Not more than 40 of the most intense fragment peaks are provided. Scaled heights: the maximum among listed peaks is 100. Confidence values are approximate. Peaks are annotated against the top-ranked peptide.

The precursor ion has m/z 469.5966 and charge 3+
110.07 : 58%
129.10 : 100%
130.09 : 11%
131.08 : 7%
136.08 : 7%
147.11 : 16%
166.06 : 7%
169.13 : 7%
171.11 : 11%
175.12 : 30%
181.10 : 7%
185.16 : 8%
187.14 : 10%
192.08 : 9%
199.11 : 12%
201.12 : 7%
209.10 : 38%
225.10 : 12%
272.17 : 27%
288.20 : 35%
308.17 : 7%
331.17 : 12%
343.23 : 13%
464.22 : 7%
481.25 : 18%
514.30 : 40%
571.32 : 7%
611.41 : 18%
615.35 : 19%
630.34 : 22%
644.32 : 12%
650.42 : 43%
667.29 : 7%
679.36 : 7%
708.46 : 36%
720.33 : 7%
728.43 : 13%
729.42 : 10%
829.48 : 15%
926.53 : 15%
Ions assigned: 175.12 y1; 288.20 y2; 514.30 y4; 615.35 y5; 728.43 y6; 829.48 y7; 926.53 y8; 481.25 b4; 679.36 b6; 464.22 b4-NH3; 331.17 b6-H2O(2+); 110.07 Imm-H
ID: KQSHPTITPEIR, probability 0.99
Formula: C61H103N19O19
Calculated mass: 1405.7678 Da
Share of listed intensity explained: 36%
Bond coverage: 7 of 11
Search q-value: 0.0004
Observed mass: 1405.768 Da
Order taken from the database: K1-H4, P9-E10

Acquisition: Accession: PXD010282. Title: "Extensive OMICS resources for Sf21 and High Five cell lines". Species listed for the study: Spodoptera frugiperda and Trichoplusia ni. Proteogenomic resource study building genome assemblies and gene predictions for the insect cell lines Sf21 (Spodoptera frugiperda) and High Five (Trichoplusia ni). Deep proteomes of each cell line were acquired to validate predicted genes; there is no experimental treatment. Conditions of this sample: strain: Sf21; material: cells; extract: tryptic peptides, high pH reversed-phase prefractionated; method: MaxQuant Andromeda peak list, HCD FTMS. Cleaved with trypsin. Charge deconvolution was applied to those fragments whose charge was readable.